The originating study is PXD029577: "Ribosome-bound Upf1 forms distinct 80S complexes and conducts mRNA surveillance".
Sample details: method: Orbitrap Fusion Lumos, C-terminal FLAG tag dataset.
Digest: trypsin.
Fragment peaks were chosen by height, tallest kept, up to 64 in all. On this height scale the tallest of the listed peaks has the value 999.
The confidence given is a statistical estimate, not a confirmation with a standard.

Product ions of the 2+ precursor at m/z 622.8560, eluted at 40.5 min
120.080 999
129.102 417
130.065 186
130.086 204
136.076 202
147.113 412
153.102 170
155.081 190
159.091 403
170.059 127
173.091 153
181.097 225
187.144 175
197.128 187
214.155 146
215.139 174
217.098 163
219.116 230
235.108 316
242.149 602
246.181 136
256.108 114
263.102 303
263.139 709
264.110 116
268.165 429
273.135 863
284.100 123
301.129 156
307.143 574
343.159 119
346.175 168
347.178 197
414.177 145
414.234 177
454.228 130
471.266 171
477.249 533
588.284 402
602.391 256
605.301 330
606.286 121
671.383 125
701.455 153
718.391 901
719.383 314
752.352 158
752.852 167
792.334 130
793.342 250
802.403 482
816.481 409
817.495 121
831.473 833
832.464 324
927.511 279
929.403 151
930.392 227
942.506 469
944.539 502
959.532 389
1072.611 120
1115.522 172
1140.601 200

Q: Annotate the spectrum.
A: 147.113 -> y1 +K, 307.143 -> y2 +C[Carbamidomethyl], 477.249 -> y4 +GI, 605.301 -> y5 +Q, 718.391 -> y6 +L, 831.473 -> y7 +I, 959.532 -> y8 +Q, 1072.611 -> y9 +I, 173.091 -> b2 +AT, 414.234 -> b4 +IQ, 129.102 -> y1-H2O, 130.086 -> y1-NH3, 588.284 -> y5-NH3, 942.506 -> y8-NH3, 155.081 -> b2-H2O, 268.165 -> b3-H2O

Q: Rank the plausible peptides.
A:
1) ATIQILQGIC[Carbamidomethyl]K [high]